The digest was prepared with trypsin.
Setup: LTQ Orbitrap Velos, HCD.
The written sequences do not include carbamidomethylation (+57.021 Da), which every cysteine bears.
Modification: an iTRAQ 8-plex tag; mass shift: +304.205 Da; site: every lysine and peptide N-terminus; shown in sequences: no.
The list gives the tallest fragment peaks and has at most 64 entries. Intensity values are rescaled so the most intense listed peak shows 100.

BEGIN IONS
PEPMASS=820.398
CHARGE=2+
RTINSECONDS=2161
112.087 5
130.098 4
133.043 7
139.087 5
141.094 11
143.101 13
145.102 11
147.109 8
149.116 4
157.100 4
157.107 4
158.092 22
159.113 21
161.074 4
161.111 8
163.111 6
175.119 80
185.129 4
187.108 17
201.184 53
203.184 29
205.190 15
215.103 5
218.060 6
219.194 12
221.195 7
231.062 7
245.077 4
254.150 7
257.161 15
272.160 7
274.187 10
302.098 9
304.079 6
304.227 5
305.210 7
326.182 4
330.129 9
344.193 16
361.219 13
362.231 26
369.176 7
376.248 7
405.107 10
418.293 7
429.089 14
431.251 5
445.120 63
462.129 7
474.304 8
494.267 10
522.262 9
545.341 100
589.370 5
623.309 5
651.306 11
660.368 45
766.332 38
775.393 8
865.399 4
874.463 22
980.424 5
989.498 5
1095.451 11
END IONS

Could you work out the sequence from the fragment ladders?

From precursor m/z 820.398 and charge 2+, the neutral mass comes to 1638.781 Da.

y ions: C-terminus first, starting mass water plus a proton (19.018):
y1 175.119: +156.101 = R
y2 274.187: +99.068 = V
y3 361.219: +87.032 = S
y4 474.304: +113.085 = L/I
y5 545.341: +71.037 = A
y6 660.368: +115.027 = D
y7 775.393: +115.025 = D
y8 874.463: +99.070 = V
y9 989.498: +115.035 = D
From: last y ion; to: whole peptide (MH+); difference: 650.29 = a gap of unknown composition

For the b series, read from the N-terminus and start from a proton (1.007):
b1 362.231: +361.224 = G with the terminal +304.21
b2 522.262: +160.031 = C(+57.02)
b3 651.306: +129.044 = E
b4 766.332: +115.026 = D
b5 865.399: +99.067 = V
b6 980.424: +115.025 = D
b7 1095.451: +115.027 = D

Matched to GCEDVDDALSVR, 1638.783 Da calc. The steps do not tell L from I, so the letters chosen there are not shown by the ladders.

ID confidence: 0.99
Assignments: immonium R-NH3 = 112.087 | immonium C(cam) = 133.043 | y1-H2O+ = 157.107 | y1-NH3+ = 158.092 | int. SV-CO = 159.113 | y1+ = 175.119 | int. AL = 185.129 | int. SV = 187.108 | int. DV = 215.103 | int. DD = 231.062 | int. ED = 245.077 | int. ALS-H2O = 254.150 | y2-NH3+ = 257.161 | int. ALS = 272.160 | y2+ = 274.187 | int. DDA = 302.098 | intact tag = 305.210 | int. DVD = 330.129 | y3-NH3+ = 344.193 | y3+ = 361.219 | b1+ = 362.231 | int. CED = 405.107 | y4+ = 474.304 | a2+ = 494.267 | b2+ = 522.262 | y5+ = 545.341 | a3+ = 623.309 | b3+ = 651.306 | y6+ = 660.368 | b4+ = 766.332 | y7+ = 775.393 | b5+ = 865.399 | y8+ = 874.463 | b6+ = 980.424 | y9+ = 989.498 | b7+ = 1095.451